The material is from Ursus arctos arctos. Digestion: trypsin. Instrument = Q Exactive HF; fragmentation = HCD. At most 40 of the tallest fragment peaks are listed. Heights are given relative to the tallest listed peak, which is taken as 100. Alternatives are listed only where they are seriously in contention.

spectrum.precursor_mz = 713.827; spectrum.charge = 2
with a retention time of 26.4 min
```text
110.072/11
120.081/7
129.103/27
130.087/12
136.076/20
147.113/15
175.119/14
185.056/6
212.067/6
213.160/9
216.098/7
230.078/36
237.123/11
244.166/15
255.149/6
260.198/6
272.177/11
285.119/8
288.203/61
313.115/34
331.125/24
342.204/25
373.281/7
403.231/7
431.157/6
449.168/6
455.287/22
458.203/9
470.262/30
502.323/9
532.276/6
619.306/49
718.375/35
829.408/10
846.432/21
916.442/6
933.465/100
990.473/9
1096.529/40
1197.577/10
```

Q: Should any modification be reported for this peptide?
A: None to report.

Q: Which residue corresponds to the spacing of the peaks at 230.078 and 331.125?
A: Spacing 101.047 -> threonine (T), residue mass 101.048.

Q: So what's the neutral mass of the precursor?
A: 1425.639 Da, from (m/z − 1.00728) × 2.

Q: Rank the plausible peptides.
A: DNTYSQVSEDLR
Certainty: 0.99

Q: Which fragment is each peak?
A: 175.119: y1, 288.203: y2, 403.231: y3, 532.276: y4, 619.306: y5, 718.375: y6, 846.432: y7, 933.465: y8, 1096.529: y9, 1197.577: y10, 230.078: b2, 331.125: b3, 829.408: y7-NH3, 916.442: y8-NH3, 212.067: b2-H2O, 313.115: b3-H2O, 216.098: int NT, 136.076: imm Y

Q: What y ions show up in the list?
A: y1, y2, y3, y4, y5, y6, y7, y8, y9 and y10.